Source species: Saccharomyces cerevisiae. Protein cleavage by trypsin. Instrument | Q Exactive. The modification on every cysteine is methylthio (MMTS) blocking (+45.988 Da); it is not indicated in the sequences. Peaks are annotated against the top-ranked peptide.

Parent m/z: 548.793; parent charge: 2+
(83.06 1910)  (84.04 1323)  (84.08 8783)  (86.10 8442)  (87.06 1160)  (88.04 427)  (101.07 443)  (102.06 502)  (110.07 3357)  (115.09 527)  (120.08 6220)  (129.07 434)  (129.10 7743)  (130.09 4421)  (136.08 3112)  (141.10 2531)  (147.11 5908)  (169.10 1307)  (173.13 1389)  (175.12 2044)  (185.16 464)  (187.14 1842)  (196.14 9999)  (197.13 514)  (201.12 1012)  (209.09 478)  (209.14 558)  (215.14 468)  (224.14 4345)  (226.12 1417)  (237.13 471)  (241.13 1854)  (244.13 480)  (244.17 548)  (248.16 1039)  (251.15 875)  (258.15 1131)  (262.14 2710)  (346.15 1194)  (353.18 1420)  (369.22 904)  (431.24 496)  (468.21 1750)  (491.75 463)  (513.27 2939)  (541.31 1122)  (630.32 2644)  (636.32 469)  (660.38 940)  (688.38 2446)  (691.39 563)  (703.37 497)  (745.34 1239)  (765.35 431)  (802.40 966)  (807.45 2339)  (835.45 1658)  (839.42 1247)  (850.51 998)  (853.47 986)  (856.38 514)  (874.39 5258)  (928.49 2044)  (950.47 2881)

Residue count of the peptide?
The peptide is 9 residues long.

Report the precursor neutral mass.
Neutral mass = 2 × (m/z − 1.00728) = 1095.571 Da.

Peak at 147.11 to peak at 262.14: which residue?
Measured gap 115.03 versus residue mass 115.03: a match to aspartate (D).

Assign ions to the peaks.
147.11 (y1+), 262.14 (y2+), 839.42 (y7+), 258.15 (b2+), 541.31 (b5+), 688.38 (b6+), 835.45 (b7+), 950.47 (b8+), 129.10 (y1-H2O+), 130.09 (y1-NH3+), 244.13 (y2-H2O+), 241.13 (b2-NH3+), 660.38 (a6+), 807.45 (a7+), 84.08 (imm(K-NH3)), 88.04 (imm(D)), 120.08 (imm(F))

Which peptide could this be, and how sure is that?
TRPVSFFDK (0.99)

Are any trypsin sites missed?
No site was missed.